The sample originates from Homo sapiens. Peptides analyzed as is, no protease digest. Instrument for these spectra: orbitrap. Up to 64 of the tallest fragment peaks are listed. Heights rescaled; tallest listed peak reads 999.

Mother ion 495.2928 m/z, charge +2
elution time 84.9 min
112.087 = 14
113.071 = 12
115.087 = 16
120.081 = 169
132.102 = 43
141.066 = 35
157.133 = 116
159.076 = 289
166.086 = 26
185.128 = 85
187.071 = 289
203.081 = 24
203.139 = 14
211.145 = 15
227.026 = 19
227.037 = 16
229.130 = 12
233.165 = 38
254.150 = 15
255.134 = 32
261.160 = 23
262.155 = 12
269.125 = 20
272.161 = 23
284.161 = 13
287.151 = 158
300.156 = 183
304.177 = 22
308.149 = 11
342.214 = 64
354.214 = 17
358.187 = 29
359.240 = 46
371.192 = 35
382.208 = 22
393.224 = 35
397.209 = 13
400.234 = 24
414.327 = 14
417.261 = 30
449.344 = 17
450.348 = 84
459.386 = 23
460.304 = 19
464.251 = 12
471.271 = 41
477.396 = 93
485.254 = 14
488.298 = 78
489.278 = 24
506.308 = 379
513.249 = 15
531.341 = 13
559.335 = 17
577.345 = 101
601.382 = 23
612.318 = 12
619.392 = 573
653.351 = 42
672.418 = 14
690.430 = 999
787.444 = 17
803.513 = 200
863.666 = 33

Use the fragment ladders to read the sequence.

The precursor is at m/z 495.2928, its charge is 2+, and its neutral mass is 988.571 Da.

y series | from C-terminus | start H2O + H+ (19.018):
y1 132.102: +113.084 = L/I
y2 203.139: +71.037 = A
y3 359.240: +156.101 = R
y4 506.308: +147.068 = F
y5 619.392: +113.084 = L/I
y6 690.430: +71.038 = A
y7 803.513: +113.083 = L/I
From the final y ion to the full peptide (MH+): 186.07 = a gap that may be W, or A + D, or E + G (this step gives no order)

b ladder as read from the N-terminus, with a proton (1.007) as the base:
b ion 187.071: +186.064 = a gap that may be W, or A + D, or E + G (this step gives no order)
b ion 300.156: +113.085 = L/I
b ion 371.192: +71.036 = A
b ion 787.444: +416.252 = residues not identified by this step
MH+ minus water minus the last b ion: 184.12 = a gap that may be A + L/I (this step gives no order)

Putting the steps together: [gap 186.064]LALFRAL. This is not a full sequence. L = Leu or Ile.

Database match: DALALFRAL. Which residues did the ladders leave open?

186.064: DA, 186.064 by calculation
Peptide mass: 988.571 Da (calculated).

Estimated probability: 99%
Peak annotations:
- 112.087: R-NH3 immonium
- 120.081: F immonium
- 132.102: y1
- 159.076: a2
- 185.128: y2-H2O
- 187.071: b2
- 203.139: y2
- 233.165: int. LF-CO
- 261.160: int. LF
- 272.161: a3
- 300.156: b3
- 304.177: int. FR
- 342.214: y3-NH3
- 359.240: y3
- 371.192: b4
- 417.261: int. LFR
- 488.298: y4-H2O
- 489.278: y4-NH3
- 506.308: y4
- 619.392: y5
- 690.430: y6
- 787.444: b7
- 803.513: y7